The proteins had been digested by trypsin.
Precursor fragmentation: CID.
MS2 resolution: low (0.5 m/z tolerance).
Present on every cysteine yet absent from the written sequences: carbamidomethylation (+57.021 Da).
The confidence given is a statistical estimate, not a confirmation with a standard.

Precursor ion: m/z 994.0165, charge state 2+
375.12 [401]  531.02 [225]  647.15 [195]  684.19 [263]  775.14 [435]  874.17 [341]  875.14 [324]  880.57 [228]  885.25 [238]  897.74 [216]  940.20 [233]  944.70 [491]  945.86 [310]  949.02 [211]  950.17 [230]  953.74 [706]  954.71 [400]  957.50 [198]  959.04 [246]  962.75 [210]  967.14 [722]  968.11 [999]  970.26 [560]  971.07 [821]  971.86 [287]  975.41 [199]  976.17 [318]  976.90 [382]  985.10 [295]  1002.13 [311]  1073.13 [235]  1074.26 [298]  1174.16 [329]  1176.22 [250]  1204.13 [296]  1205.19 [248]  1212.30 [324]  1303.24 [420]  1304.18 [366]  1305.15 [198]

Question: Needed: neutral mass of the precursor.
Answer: From (m/z − 1.00728) × 2 we get 1986.018 Da.

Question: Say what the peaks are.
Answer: [(375.12, "y3"), (531.02, "y5"), (775.14, "y7"), (874.17, "y8"), (1002.13, "y9"), (1073.13, "y10"), (1174.16, "y11"), (1303.24, "y12"), (950.17, "y17^2"), (684.19, "b6"), (1212.30, "b11"), (967.14, "b9-18"), (1304.18, "y12 13C")]

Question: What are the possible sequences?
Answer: SLIEQIETAQVEDGVLDK [almost certain]

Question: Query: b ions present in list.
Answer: b6 and b11.

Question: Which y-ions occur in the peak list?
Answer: y3, y5, y7, y8, y9, y10, y11, y12 and y17.

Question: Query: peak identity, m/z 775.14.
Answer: The signal at m/z 775.14 is annotated y7: the last 7 residues (EDGVLDK), charge 1+.

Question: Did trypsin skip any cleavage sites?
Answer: Missed cleavages: none.